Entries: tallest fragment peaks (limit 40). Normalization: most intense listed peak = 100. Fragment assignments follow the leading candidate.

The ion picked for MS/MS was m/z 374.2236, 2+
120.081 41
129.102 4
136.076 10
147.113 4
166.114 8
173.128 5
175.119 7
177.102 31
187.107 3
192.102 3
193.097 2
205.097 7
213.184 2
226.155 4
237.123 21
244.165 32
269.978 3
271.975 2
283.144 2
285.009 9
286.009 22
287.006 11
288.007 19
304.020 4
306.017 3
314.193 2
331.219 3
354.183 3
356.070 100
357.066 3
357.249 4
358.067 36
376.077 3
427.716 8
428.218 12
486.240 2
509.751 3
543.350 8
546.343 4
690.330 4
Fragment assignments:
- imm. F, 120.081
- y2, 244.165
- a2, 177.102
- y5, 543.350
- b2, 205.097
- y3, 357.249
- y2-18, 226.155
- y1-18, 129.102
- y1, 147.113
Top candidate: GFSVIPK
Reliability: 98%
Modified residues: none
Theoretical neutral mass: 746.4327 Da
Precursor error: -0.0 ppm
Cleavages seen: 4 of 6
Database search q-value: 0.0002
Source protein: Alcohol dehydrogenase (A0A0F7SMH3)
Residues the ladder does not order: G1-F2, S3-V4

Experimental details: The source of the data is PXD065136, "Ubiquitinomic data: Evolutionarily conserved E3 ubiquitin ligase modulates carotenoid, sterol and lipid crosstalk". The origin of the sample is Phaffia rhodozyma. Experimental condition: strain: CBS 6938; genotype: wild type; material: cells; time: 12 h culture; extract: K-ε-GG ubiquitin remnant peptide enrichment. The sample was digested using trypsin. Acquisition details: instrument Q Exactive HF-X, fragmentation HCD.